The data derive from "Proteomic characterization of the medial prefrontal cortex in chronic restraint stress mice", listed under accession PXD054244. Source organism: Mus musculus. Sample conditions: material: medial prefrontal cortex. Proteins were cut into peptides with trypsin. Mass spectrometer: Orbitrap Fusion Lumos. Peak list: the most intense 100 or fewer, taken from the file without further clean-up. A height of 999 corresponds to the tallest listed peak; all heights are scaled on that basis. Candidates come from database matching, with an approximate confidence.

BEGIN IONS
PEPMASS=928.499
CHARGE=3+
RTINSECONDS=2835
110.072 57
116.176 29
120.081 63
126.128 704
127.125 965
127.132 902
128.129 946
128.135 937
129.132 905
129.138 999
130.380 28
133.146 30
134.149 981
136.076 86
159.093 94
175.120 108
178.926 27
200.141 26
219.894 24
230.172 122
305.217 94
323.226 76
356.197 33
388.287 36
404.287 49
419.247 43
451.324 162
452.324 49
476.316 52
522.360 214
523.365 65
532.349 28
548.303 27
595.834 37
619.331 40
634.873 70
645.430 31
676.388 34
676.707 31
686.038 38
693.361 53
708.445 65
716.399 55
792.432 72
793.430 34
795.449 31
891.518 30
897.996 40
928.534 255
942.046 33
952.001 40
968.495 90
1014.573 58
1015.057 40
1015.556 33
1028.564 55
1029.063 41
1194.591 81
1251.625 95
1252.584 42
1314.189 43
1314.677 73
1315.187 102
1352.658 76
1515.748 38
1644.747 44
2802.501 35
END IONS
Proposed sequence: [TMTpro]-VK[TMTpro]DSTEYTGPESYVAEMIR, probability 90%
Modifications: a TMTpro tag on the N-terminus and a TMTpro tag on K2
Intensity explained: 78%
Bond coverage: 12 of 18
Protein match: Inositol 1,4,5-trisphosphate-gated calcium channel ITPR1 (Itpr1, P11881)
Precursor neutral mass: 2782.475 Da
Order taken from the database: K2-D3, S4-T5, P10-E11, Y13-V14, A15-E16, M17-I18
Fragment ions: [(175.120, "y1"), (419.247, "y3"), (619.331, "y5"), (968.495, "y8"), (1194.591, "y10"), (1251.625, "y11"), (1352.658, "y12"), (1515.748, "y13"), (1644.747, "y14"), (404.287, "b1"), (476.316, "b3++"), (634.873, "b6++"), (716.399, "b7++"), (795.449, "b9++"), (952.001, "b12++"), (136.076, "Imm-Y"), (305.217, "whole tag"), (126.128, "reporter"), (127.125, "reporter"), (127.132, "reporter"), (128.129, "reporter"), (128.135, "reporter"), (129.132, "reporter"), (129.138, "reporter"), (133.146, "reporter"), (134.149, "reporter")]